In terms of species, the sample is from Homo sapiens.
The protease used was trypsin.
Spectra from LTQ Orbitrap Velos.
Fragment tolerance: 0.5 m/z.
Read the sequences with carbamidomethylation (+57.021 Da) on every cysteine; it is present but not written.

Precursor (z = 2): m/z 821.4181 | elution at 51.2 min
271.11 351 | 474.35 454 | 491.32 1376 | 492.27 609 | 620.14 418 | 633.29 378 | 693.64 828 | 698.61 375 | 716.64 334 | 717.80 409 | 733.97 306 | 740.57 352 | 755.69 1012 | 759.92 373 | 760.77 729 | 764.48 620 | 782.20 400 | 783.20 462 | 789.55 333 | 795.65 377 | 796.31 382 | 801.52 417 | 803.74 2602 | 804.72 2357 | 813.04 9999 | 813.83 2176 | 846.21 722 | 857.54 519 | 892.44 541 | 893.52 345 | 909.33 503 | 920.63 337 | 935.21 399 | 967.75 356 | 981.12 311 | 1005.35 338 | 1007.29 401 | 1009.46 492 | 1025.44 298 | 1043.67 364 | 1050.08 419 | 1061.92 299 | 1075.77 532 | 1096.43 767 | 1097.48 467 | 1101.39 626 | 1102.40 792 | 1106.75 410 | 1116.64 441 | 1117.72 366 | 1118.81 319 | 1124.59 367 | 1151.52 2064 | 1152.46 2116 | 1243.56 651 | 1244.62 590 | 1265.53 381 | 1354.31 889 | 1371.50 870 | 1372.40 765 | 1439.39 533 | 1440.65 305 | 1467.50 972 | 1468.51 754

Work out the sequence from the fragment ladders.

Precursor (2+) at m/z 821.4181: neutral mass 1640.822 Da.

Start at 19.018 (water plus a proton) and follow the y series from the C-terminus:
y 491.32: +472.30 = a gap (residues unknown)
y 620.14: +128.82 = E
y 846.21: +226.07 = a gap that could be E + P, or L/I + L/I
y 1009.46: +163.25 = Y
y 1096.43: +86.97 = S
y 1243.56: +147.13 = F
y 1371.50: +127.94 = K/Q
The gap from the last y ion to the whole peptide (MH+) is 270.33, which corresponds to a gap that could be N + R

b series | from N-terminus | start H+ (1.007):
b2 271.11: +270.10 = a gap that could be N + R
b 633.29: +362.18 = a gap (residues unknown)
b 796.31: +163.02 = Y
b 909.33: +113.02 = L/I
b 1151.52: +242.19 = a gap that could be E + L/I, or K/Q + N
b 1265.53: +114.01 = N
b 1467.50: +201.97 = a gap that could be A + M, or D + S, or T + T
Taking water and the last b ion from MH+ leaves 156.32 = R

b 909.33 plus y 620.14 differs from the neutral mass plus two protons by 113.37 = L/I

From these steps alone: <270.10>(K/Q)FSYLLEN<201.97>R. I and L are not distinguished.

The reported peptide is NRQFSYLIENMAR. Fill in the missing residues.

Gap 270.10 -> NR (270.144)
Gap 201.97 -> MA (202.078)
Its calculated mass is 1640.809 Da, and the precursor gives 1640.822.

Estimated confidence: near certain, 99%
Marked peaks: 1151.52 b9 | 491.32 y4 | 755.69 y12-H2O++ or y12-NH3++ | 1467.50 b12 | 1371.50 y11 | 1096.43 y9 | 1372.40 y11 isotope | 1468.51 b12 isotope | 846.21 y7 | 1243.56 y10 | 764.48 y12++ | 492.27 y4 isotope | 1244.62 y10 isotope | 892.44 b7-NH3 | 909.33 b7 | 1009.46 y8 | 1097.48 y9 isotope | 620.14 y5 | 796.31 b6 | 1265.53 b10 | 633.29 b5 | 271.11 b2 | 893.52 b7-NH3 isotope | 1005.35 b8-NH3